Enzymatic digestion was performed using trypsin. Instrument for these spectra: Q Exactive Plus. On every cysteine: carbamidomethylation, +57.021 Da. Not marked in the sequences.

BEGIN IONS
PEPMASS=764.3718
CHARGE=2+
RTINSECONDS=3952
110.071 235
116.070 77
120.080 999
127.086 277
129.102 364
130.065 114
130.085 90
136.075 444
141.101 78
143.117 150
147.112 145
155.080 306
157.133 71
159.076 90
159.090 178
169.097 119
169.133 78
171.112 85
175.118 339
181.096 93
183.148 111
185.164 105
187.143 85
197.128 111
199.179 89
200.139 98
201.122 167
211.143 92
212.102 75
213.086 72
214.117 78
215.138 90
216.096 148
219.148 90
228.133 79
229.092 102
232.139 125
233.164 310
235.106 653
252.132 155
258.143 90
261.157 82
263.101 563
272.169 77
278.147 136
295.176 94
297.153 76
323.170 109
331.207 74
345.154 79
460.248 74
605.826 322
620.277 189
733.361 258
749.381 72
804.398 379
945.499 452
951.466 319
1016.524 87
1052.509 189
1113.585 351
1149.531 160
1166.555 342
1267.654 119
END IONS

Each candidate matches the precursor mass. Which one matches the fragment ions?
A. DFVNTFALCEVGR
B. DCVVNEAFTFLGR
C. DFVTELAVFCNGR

A (DFVNTFALCEVGR). Matched b and y ions per candidate: 11 for A, 2 for B and 4 for C.

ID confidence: 90%
Labelled peaks: 120.080 = immonium F; 175.118 = y(1); 232.139 = y(2); 235.106 = a(2); 263.101 = b(2); 331.207 = y(3); 345.154 = ALC internal; 460.248 = y(4); 620.277 = y(5); 733.361 = y(6); 804.398 = y(7); 951.466 = y(8); 1052.509 = y(9); 1149.531 = y(10)-NH3; 1166.555 = y(10)